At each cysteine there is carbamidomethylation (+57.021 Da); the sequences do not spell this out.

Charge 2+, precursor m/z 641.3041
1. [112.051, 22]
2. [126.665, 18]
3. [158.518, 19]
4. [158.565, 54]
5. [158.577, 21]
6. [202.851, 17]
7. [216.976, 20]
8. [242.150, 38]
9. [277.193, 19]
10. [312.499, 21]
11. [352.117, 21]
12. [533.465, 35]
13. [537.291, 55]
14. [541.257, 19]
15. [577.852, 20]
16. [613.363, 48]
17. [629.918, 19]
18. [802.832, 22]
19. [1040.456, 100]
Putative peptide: LQMEQDPQHR
Conf.: tentative
Assigned peaks:
1. [112.051, 22] = ?
2. [126.665, 18] = ?
3. [158.518, 19] = ?
4. [158.565, 54] = ?
5. [158.577, 21] = ?
6. [202.851, 17] = ?
7. [216.976, 20] = ?
8. [242.150, 38] = b2+
9. [277.193, 19] = ?
10. [312.499, 21] = ?
11. [352.117, 21] = ?
12. [533.465, 35] = ?
13. [537.291, 55] = y4+
14. [541.257, 19] = ?
15. [577.852, 20] = ?
16. [613.363, 48] = ?
17. [629.918, 19] = ?
18. [802.832, 22] = ?
19. [1040.456, 100] = y8+

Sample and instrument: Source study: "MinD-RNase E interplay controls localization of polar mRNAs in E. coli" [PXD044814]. Source species: Escherichia coli. Experimental condition: strain: chi1488 (minicell-producing); material: minicells (cell poles); extract: anti-GFP pull-down of MS2-GFP-bound RNA, on-bead tryptic digest. Digestion enzyme: trypsin. The mass spectrometer used for acquisition was Q Exactive Plus. Processing: isotope clusters collapsed and converted to charge 1; other peaks left as measured.